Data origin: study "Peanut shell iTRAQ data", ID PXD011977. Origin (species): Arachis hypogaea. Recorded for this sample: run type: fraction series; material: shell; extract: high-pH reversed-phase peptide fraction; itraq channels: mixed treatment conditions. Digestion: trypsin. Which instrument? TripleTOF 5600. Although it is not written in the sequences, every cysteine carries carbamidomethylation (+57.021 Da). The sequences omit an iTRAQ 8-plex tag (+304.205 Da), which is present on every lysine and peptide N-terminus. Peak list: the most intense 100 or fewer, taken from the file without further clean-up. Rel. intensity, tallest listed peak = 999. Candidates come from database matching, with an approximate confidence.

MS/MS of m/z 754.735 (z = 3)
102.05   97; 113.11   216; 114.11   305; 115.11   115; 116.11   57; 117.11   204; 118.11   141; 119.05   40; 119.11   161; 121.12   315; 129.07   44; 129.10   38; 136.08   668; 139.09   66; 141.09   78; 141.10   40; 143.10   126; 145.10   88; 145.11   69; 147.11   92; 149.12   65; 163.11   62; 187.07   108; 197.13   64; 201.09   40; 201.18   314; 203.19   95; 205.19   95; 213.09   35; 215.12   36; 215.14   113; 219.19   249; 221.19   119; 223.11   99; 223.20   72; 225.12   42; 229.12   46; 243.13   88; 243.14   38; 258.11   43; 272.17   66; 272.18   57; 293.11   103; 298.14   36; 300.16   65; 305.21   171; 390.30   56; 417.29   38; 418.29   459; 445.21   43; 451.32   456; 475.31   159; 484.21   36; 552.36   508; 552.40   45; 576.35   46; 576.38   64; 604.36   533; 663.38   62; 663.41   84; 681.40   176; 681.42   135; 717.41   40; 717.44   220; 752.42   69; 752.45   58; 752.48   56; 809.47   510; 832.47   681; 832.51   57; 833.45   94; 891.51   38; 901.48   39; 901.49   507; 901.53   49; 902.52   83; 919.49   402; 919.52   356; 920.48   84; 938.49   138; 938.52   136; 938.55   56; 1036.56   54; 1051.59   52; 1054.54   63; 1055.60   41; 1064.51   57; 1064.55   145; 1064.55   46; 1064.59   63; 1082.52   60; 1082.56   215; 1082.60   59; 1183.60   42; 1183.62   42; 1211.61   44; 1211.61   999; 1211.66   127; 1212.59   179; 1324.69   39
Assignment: LGELDSYEIEGAETK
Confidence in the match: 99%
Elemental formula: C85[13C]14H160N22[15N]2O35 | Share of listed intensity explained: 64% | Backbone bonds with an ion: 14 of 14 | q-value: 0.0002
Ion assignments: 451.32 (y1) | 552.36 (y2) | 681.40 (y3) | 752.45 (y4) | 809.47 (y5) | 938.52 (y6) | 1051.59 (y7) | 418.29 (b1) | 475.31 (b2) | 604.36 (b3) | 717.44 (b4) | 832.47 (b5) | 919.52 (b6) | 1082.56 (b7) | 1211.61 (b8) | 1324.69 (b9) | 663.41 (y3-H2O) | 901.49 (b6-H2O) | 1064.55 (b7-H2O) | 390.30 (a1) | 576.38 (a3) | 891.51 (a6) | 129.07 (GA internal) | 187.07 (GE internal) | 258.11 (EGA internal) | 300.16 (GEL internal) | 102.05 (imm. E) | 136.08 (imm. Y) | 305.21 (cleaved tag) | 113.11 (reporter ion) | 114.11 (reporter ion) | 115.11 (reporter ion) | 116.11 (reporter ion) | 117.11 (reporter ion) | 118.11 (reporter ion) | 119.11 (reporter ion) | 121.12 (reporter ion)